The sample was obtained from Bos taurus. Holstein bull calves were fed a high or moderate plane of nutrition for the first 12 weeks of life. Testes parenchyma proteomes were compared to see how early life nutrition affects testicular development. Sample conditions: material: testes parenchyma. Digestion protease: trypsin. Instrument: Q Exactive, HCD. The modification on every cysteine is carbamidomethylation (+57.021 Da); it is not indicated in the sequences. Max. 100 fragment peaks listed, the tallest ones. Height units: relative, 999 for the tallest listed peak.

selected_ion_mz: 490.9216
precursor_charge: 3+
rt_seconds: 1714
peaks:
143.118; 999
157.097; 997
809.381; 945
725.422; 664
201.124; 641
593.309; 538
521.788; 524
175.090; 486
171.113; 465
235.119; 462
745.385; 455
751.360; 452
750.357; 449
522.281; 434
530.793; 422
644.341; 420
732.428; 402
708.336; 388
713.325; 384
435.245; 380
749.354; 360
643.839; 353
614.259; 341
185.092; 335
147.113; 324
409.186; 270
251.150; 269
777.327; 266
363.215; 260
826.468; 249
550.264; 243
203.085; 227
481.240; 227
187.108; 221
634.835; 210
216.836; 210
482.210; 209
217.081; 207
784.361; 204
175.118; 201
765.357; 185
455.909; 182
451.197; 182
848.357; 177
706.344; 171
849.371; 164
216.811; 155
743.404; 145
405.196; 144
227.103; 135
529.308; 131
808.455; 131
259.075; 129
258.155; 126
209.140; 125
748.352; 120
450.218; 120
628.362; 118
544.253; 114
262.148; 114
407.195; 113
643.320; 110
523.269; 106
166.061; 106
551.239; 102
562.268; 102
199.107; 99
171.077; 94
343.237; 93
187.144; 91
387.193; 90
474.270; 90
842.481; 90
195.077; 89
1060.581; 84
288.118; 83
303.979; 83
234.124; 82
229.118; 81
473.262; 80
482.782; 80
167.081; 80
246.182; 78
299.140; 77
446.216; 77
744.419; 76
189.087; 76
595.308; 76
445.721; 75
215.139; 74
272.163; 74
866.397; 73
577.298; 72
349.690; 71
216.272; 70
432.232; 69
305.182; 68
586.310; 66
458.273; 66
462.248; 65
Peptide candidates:
#1 SPPEPHTPPSTPVK (90%)
Modifications: none
Calculated monoisotopic mass: 1469.7514 Da
Precursor error: -5.8 ppm
Bonds covered: 9 of 13
From protein: Alpha-adducin (ADD1, A0A3Q1MTX3)
Protein's organism: Bos taurus
Residues whose order the peaks leave open: S1-P2, P5-H6, P9-T11
Marked peaks: 147.113 y1 | 157.097 a2 | 167.081 b2-H2O | 185.092 b2 | 246.182 y2 | 343.237 y3 | 363.215 y7++ | 473.262 y9-H2O++ | 521.788 y10-H2O++ | 522.281 y10-NH3++ | 530.793 y10++ | 586.310 y11-H2O++ | 595.308 y11++ | 628.362 y6 | 634.835 y12-H2O++ | 643.839 y12++ | 644.341 y12++ isotope | 725.422 y7 | 808.455 y8-H2O | 826.468 y8 | 1060.581 y10
Probable co-eluting peptide: MAYYEM(ox)R, 2+, precursor 490.20. Ions: 175.118 y1 | 203.085 b2 | 451.197 y3 | 614.259 y4 | 777.327 y5 | 848.357 y6